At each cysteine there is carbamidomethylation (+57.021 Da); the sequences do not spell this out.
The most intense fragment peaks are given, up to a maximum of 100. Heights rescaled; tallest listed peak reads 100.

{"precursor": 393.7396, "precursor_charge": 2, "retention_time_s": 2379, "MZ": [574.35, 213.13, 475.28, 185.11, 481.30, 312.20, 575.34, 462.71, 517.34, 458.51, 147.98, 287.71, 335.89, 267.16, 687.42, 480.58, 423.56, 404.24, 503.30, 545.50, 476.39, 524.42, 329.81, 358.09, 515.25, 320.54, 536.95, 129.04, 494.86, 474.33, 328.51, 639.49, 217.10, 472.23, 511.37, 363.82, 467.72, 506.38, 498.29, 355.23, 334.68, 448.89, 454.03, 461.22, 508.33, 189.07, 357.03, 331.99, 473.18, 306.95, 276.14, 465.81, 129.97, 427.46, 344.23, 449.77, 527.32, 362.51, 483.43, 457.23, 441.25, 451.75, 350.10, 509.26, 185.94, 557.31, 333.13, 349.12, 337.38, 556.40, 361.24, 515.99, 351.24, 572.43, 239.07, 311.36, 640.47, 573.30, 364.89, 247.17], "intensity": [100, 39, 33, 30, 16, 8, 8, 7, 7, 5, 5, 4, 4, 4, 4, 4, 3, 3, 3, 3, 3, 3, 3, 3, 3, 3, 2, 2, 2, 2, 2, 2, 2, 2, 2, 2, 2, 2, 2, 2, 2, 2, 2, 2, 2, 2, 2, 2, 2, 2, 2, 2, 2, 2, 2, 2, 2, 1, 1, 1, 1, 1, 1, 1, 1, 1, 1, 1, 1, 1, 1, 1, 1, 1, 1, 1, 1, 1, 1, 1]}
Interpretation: VLVAQKE [99%]
Modifications: none; Calculated monoisotopic mass: 785.4647 Da; Precursor mass error: -0.1 ppm; Share of listed intensity explained: 61%; Bonds covered: 6 of 6; From protein: Acetolactate synthase, mitochondrial (ilv1, P36620); Location: 641-647
Annotated peaks: 147.98 [y(1)], 185.11 [a(2)], 213.13 [b(2)], 287.71 [y(5)^2+], 312.20 [b(3)], 404.24 [y(3)], 475.28 [y(4)], 476.39 [y(4) 13C], 511.37 [b(5)], 574.35 [y(5)], 575.34 [y(5) 13C], 639.49 [b(6)], 640.47 [b(6) 13C], 687.42 [y(6)]

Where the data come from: Derived from Schizosaccharomyces pombe OY26. The study compares proteases alternative to trypsin (elastase, AspN, GluC, chymotrypsin, proteinase K), alone or in sequential digestion with trypsin, for protein identification and sequence coverage in fission yeast whole cell lysates. The runs deposited here are replicate digests of one lysate with AspN or GluC. The sample: strain: oy26; material: whole cell lysate; extract: in-gel digest with GluC. Proteins were subjected to digestion with Glu-C. Spectra were recorded on LTQ Orbitrap Elite using CID fragmentation. Fragments were measured at unit resolution, so match them within 0.5 m/z.